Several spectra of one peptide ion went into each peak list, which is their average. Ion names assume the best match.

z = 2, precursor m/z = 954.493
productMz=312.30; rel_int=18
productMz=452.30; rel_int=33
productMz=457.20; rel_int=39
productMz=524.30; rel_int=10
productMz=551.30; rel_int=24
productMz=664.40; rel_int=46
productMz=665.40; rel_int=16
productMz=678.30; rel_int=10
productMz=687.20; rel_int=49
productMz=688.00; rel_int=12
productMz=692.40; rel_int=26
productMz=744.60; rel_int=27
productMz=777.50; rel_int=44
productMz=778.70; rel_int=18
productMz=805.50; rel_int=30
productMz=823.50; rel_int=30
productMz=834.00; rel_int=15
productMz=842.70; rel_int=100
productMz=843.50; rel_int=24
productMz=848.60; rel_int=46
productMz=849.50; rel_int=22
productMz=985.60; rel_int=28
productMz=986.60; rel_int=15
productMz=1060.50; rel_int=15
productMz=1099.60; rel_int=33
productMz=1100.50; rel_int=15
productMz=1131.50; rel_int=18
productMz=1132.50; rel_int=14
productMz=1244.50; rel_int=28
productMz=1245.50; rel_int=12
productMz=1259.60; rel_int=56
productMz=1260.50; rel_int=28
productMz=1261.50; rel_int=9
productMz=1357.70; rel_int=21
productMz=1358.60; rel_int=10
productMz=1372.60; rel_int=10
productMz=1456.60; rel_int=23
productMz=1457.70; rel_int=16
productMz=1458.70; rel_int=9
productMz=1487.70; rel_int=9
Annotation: 452.30 = y4+, 551.30 = y5+, 664.40 = y6+, 665.40 = y6+ 13C, 687.20 = y12++, 744.60 = y13++, 777.50 = y7+, 842.70 = y15++, 848.60 = y8+, 849.50 = y8+ 13C, 985.60 = y9+, 986.60 = y9+ 13C, 1060.50 = b9+, 1099.60 = y10+, 1100.50 = y10+ 13C, 1131.50 = b10+, 1132.50 = b10+ 13C, 1244.50 = b11+, 1245.50 = b11+ 13C, 1259.60 = y11+, 1260.50 = y11+ 13C, 1357.70 = b12+, 1358.60 = b12+ 13C, 1372.60 = y12+, 1487.70 = y13+
Putative peptide: Q(pyro)IPVDIC(cam)NHALLVGYGR
Conf.: very strong
PTMs: cyclisation to pyroglutamate on Q1 and carbamidomethylation on C7
Formula: C85H134N24O24S
Matched intensity: 71%
Backbone bonds with an ion: 11 of 16
Protein's organism: Escherichia coli

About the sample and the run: The origin of the sample is Escherichia coli. The fragmentation method was CID. Fragment m/z values are accurate only to about 0.5.